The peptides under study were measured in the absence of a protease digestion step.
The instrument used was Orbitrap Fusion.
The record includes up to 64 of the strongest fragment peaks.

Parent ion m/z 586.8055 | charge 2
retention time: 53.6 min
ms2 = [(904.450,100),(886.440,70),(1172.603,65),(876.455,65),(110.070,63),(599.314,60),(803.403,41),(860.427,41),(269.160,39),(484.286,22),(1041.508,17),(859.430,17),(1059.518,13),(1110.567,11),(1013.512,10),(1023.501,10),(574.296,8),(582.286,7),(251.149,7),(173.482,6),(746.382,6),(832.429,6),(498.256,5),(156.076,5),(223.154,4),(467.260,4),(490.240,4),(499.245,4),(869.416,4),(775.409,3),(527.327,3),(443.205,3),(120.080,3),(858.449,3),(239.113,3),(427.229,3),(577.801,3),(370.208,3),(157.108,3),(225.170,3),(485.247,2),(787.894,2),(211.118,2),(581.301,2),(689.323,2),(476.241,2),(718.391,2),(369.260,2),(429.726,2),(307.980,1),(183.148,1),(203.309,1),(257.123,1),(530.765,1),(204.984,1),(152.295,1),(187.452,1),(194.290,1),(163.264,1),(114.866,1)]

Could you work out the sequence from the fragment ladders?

From precursor m/z 586.8055 and charge 2+, the neutral mass comes to 1171.596 Da.

For the y series, read from the C-terminus and start from water plus a proton (19.018):
y2 269.160: +250.142 = perhaps H + L/I (order unknown)
y3 370.208: +101.048 = T
y4 427.229: +57.021 = G
y5 574.296: +147.067 = F
y6 689.323: +115.027 = D
From the last y ion up to MH+: 483.28 = residues left unassigned

For the b series, read from the N-terminus and start from a proton (1.007):
b 369.260: +368.253 = residues left unassigned
b 484.286: +115.026 = D
b 599.314: +115.028 = D
b 746.382: +147.068 = F
b 803.403: +57.021 = G
b 904.450: +101.047 = T
b 1041.508: +137.058 = H
MH+ minus water minus the last b ion: 113.09 = L/I

Combined: (368.253 Da)DDFGTHL. These steps give only the mass of each gap. Each L may be isoleucine.

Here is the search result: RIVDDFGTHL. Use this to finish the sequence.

RIV accounts for the 368.253 gap (calc. 368.254).
Total: 1171.599 Da calculated, 1171.596 Da from the precursor.

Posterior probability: 99%
Peak assignments: {"904.450": "b8+", "886.440": "b8-H2O+", "1172.603": "parent+", "876.455": "a8+", "110.070": "immonium H", "599.314": "b5+", "803.403": "b7+", "269.160": "y2+", "484.286": "b4+", "1041.508": "b9+", "1013.512": "a9+", "1023.501": "b9-H2O+", "574.296": "y5+", "582.286": "b5-NH3+", "251.149": "y2-H2O+", "746.382": "b6+", "467.260": "b4-NH3+", "775.409": "a7+", "443.205": "y8-H2O++", "120.080": "immonium F", "239.113": "internal-TH", "427.229": "y4+", "577.801": "parent-H2O++", "370.208": "y3+", "211.118": "internal-TH-CO", "581.301": "b5-H2O+", "689.323": "y6+", "718.391": "a6+", "369.260": "b3+"}